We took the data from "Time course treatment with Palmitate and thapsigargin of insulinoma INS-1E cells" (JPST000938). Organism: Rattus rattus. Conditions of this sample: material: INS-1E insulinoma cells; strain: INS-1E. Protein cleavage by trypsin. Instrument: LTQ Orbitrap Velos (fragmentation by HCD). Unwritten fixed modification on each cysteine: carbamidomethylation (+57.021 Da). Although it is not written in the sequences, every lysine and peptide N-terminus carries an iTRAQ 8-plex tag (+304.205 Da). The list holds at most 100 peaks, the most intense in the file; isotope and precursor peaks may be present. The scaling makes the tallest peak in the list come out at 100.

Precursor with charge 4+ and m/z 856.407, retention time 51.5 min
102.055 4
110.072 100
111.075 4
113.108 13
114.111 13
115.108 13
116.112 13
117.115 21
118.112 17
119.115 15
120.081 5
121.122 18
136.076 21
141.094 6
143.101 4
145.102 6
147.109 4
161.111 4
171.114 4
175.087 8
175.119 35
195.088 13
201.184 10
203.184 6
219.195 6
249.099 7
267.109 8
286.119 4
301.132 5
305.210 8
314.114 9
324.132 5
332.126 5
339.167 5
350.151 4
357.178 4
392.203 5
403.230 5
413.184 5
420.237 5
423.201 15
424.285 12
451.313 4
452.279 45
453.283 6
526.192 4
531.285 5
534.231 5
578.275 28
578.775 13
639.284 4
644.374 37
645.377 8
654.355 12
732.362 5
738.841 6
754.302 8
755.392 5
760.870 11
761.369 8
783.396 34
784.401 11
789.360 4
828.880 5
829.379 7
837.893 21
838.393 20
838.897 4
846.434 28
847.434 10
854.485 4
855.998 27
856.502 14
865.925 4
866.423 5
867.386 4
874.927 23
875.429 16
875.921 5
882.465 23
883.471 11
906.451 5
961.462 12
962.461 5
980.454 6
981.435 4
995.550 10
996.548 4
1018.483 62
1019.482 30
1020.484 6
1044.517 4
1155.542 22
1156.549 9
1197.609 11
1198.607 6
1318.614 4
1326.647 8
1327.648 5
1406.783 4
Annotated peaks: y1 +R at 175.119, y3 +LD at 403.230, y4 +Q at 531.285, y5 +L at 644.374, y7 +SD at 846.434, y8 +D at 961.462, y9 +G at 1018.483, y10 +H at 1155.542, y10++ at 578.275, y11 +Y at 1318.614, y13++ +GT at 738.841, y14++ +T at 789.360, y15++ +P at 837.893, y18++ +GID at 980.454, b1 +F at 452.279, b2 +W[Oxidation] at 654.355, b3 +E at 783.396, b4 +V at 882.465, b5 +I at 995.550, b7 +SD at 1197.609, b8 +E at 1326.647, b9++ +H at 732.362, b10++ +G at 760.870, b12++ +ID at 874.927, y15-H2O++ at 828.880, b12-H2O++ at 865.925, a1 at 424.285, internal GI at 171.114, internal HG at 195.088, internal EH-H2O at 249.099, internal EH at 267.109, internal YH at 301.132, internal W[Oxidation]E-H2O at 314.114, internal EHG at 324.132, internal W[Oxidation]E at 332.126, internal DLQ at 357.178, internal HGID at 423.201, imm. E at 102.055, imm. H at 110.072, imm. Y at 136.076, whole tag at 305.210, reporter ion at 113.108, reporter ion at 114.111, reporter ion at 115.108, reporter ion at 116.112, reporter ion at 117.115, reporter ion at 118.112, reporter ion at 119.115, reporter ion at 121.122, imm. H isotope at 111.075, b1 isotope at 453.283, y10++ isotope at 578.775, y5 isotope at 645.377, b10++ isotope at 761.369, b3 isotope at 784.401, y15-H2O++ isotope at 829.379, y15++ isotope at 838.393, y15++ 2nd isotope at 838.897, y7 isotope at 847.434, b12-H2O++ isotope at 866.423, b12++ isotope at 875.429, b12++ 2nd isotope at 875.921, b4 isotope at 883.471, y8 isotope at 962.461, b5 isotope at 996.548, y9 isotope at 1019.482, y9 2nd isotope at 1020.484, y10 isotope at 1156.549, b7 isotope at 1198.607, b8 isotope at 1327.648
Candidate: FW[Oxidation]EVISDEHGIDPTGTYHGDSDLQLDR
Confidence in the match: fairly confident
Modifications: oxidation on W2
Molecular formula: C143[13C]7H220N39[15N]O52
Monoisotopic mass: 3421.6005 Da
Explained intensity: 85%
Backbone bonds with an ion: 21 of 26
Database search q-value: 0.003
Protein match: Tubulin beta-5 chain (Tubb5, P69897)
Residues: 20-46
Order not fixed by the main ion series: S6-D7, I11-D12, G15-T16, S21-D22, L25-D26